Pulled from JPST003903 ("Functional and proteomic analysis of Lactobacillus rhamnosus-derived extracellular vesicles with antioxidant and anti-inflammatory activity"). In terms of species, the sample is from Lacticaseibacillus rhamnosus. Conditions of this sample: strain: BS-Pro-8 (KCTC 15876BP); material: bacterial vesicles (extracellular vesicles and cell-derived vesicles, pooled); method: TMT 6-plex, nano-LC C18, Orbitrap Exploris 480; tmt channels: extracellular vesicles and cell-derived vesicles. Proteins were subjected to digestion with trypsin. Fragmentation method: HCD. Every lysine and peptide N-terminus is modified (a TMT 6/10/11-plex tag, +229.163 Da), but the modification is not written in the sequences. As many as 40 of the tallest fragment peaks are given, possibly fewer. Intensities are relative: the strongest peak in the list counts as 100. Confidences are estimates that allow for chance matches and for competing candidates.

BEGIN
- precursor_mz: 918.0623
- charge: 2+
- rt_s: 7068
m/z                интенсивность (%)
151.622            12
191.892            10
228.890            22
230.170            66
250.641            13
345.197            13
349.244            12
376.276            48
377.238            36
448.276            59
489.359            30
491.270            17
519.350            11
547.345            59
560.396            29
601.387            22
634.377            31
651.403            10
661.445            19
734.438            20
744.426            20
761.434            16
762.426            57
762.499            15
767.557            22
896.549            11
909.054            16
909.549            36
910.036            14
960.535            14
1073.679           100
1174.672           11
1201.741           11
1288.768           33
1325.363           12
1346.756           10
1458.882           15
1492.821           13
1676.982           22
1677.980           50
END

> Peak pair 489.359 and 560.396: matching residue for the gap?
Gap 71.037: alanine (A), residue mass 71.037.

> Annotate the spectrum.
y8 1073.68
intact tag 230.17
b2 448.28
b3 547.35
b5 762.43
y1 376.28
b1 377.24
p-NH3^2 909.55
y10 1288.77
b4 634.38
y2 489.36
y3 560.40
a5 734.44
b5-H2O 744.43
y4 661.45
p-H2O^2 909.05
y12 1458.88
y5 762.50
b7 960.54
a1 349.24
y9 1201.74
a3 519.35
b9 1174.67
b11 1346.76

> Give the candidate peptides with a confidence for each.
- FAVSQPTITTAIK 0.99